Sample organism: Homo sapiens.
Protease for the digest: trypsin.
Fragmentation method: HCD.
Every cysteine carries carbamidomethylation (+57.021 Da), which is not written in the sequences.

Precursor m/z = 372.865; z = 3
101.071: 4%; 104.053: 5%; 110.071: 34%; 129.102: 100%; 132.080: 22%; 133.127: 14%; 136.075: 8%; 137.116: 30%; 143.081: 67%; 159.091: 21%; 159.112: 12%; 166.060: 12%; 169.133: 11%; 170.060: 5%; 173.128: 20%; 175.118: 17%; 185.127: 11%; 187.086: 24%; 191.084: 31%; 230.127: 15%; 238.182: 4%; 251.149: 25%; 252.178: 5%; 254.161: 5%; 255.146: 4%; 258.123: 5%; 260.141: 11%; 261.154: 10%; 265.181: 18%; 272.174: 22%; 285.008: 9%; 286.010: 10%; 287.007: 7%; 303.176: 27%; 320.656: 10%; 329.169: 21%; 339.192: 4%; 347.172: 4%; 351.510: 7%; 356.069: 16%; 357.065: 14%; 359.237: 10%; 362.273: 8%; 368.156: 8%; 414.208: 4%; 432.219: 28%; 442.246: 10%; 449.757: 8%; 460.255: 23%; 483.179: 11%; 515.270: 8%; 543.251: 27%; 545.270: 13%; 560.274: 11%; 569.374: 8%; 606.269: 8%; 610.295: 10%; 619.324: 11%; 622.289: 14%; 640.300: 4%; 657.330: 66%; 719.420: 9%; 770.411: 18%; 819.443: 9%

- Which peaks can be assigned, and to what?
  175.118 y1+ +R, 303.176 y2+ +Q, 432.219 y3+ +E, 560.274 y4+ +Q, 657.330 y5+ +P, 329.169 y5++, 770.411 y6+ +L, 449.757 y7++ +K, 515.270 y8++ +M, 347.172 b3+ +SMK, 460.255 b4+ +L, 414.208 y3-H2O+, 543.251 y4-NH3+, 640.300 y5-NH3+, 320.656 y5-NH3++, 442.246 b4-H2O+, 191.084 a2+, 101.071 immonium Q, 104.053 immonium M

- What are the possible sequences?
  SMKLPQEQR 99%

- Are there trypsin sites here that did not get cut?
  The number of missed sites is 1: after K3.

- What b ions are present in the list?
  b3 and b4.